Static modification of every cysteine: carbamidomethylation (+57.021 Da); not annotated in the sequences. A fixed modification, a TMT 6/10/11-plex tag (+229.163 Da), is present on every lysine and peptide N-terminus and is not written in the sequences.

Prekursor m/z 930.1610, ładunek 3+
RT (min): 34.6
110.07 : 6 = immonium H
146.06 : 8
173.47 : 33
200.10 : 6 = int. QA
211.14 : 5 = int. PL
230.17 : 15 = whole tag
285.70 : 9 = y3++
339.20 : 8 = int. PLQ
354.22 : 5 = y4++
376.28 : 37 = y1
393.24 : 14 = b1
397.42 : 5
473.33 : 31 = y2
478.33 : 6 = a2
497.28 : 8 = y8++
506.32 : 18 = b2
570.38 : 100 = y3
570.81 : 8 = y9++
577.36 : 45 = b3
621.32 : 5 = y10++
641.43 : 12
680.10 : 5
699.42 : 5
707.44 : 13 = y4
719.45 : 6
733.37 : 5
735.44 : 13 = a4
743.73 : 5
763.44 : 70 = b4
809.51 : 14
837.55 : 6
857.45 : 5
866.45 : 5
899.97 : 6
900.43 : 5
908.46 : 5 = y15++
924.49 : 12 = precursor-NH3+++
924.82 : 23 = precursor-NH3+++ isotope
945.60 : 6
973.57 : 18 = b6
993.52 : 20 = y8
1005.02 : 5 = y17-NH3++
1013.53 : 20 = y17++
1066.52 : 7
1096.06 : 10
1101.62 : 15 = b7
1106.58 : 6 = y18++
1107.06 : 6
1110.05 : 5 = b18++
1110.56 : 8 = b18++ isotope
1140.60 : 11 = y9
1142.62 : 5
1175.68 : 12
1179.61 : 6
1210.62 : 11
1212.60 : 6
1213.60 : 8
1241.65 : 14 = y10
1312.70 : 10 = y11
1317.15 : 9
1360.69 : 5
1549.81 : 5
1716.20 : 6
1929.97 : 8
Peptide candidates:
1. YIAWPLQGW[Trp->Kynurenin]QATFGGGDHPPK: probable, 85%
PTMs: oxidation to kynurenine on W9
Elemental formula: C126[13C]8H192N30[15N]2O33
Monoisotopic mass: 2787.4539 Da
Intensity explained: 72%
Cleavages seen: 14 of 20
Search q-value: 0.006
Source protein: Glutathione S-transferase class-mu 26 kDa isozyme (P08515)
Observed mass: 2787.461 Da
Order not shown by the fragments: P5-L6, G8-Q10, G14-D17

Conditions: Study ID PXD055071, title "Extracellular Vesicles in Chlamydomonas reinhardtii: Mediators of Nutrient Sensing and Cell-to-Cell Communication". The specimen is from Chlamydomonas reinhardtii. Digestion enzyme: trypsin. Note that the data were acquired on Orbitrap Fusion with HCD fragmentation.